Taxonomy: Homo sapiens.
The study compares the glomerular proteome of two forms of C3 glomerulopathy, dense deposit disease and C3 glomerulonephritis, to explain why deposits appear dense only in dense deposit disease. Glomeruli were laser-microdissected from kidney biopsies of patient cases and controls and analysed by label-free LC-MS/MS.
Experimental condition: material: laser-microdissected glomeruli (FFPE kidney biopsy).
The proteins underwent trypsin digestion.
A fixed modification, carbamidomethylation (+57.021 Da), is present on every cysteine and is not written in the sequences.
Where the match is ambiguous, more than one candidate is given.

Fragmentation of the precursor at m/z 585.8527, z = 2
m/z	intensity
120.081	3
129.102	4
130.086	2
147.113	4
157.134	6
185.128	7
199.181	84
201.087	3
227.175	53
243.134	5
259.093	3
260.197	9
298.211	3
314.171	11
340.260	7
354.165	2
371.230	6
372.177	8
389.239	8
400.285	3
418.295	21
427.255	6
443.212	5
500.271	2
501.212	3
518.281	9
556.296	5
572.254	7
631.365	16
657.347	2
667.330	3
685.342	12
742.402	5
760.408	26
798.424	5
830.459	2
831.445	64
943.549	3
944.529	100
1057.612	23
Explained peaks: {"147.113": "y1+ +K", "260.197": "y2+ +L", "389.239": "y3+ +Q(deam)", "518.281": "y4+ +E", "631.365": "y5+ +L", "760.408": "y6+ +E", "831.445": "y7+ +A", "944.529": "y8+ +L", "1057.612": "y9+ +L", "227.175": "b2+ +IL", "340.260": "b3+ +L", "129.102": "y1-H2O+", "130.086": "y1-NH3+", "371.230": "y3-H2O+", "500.271": "y4-H2O+", "742.402": "y6-H2O+", "199.181": "a2+", "157.134": "LA-CO internal", "185.128": "LA internal", "201.087": "AE internal", "243.134": "EL internal", "259.093": "EQ(deam) internal", "298.211": "LLA internal", "314.171": "LAE internal", "354.165": "ELE-H2O internal", "372.177": "ELE internal", "427.255": "LLAE internal", "443.212": "AELE internal"}
Peptide candidates:
#1 ILLAELEQ(deam)LK	high, 99%
PTMs: deamidation on Q8
Molecular formula: C54H95N11O17
Precursor mass error: +0.1 ppm
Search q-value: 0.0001
Measured neutral mass: 1169.691 Da
Order taken from the database: none